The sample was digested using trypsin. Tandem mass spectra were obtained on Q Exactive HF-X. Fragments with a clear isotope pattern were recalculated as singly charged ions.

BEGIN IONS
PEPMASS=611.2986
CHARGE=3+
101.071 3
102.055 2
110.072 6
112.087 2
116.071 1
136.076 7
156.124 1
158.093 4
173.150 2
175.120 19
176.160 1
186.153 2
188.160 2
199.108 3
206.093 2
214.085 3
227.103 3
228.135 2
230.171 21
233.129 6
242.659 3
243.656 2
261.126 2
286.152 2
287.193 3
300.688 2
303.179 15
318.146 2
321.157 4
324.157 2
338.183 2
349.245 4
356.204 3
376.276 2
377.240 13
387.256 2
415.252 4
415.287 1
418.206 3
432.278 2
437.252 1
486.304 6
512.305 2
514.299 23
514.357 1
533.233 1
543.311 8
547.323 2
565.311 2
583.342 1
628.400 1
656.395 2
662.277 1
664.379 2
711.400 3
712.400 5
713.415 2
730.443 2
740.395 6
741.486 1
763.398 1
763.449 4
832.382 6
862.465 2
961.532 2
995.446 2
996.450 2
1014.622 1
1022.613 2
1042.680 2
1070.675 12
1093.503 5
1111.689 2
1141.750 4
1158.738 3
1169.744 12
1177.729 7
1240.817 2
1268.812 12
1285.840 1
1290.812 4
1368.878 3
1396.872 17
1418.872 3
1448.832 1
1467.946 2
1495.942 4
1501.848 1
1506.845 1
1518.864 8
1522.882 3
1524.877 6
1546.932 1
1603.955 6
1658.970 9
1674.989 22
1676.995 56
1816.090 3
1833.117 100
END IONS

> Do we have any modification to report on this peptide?
Yes, report a TMT 6/10/11-plex tag on the N-terminus.

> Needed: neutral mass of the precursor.
Applying (m/z − 1.00728) × 3 yields 1830.874 Da.

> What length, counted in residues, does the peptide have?
Residue count: 13.

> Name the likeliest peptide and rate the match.
1. (tmt)-FHPEPYGLEDDQR: 0.99

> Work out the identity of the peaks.
imm Q 101.071 | imm E 102.055 | imm H 110.072 | imm R-NH3 112.087 | imm Y 136.076 | y1-NH3 158.093 | y1 175.120 | intact tag 230.171 | y2-NH3 286.152 | y2 303.179 | PYG internal 318.146 | PEP internal 324.157 | a1 349.245 | b1 377.240 | y3 418.206 | a2 486.304 | b2 514.299 | y4 533.233 | y5 662.277 | a4 712.400 | b4 740.395 | y7 832.382 | y8 995.446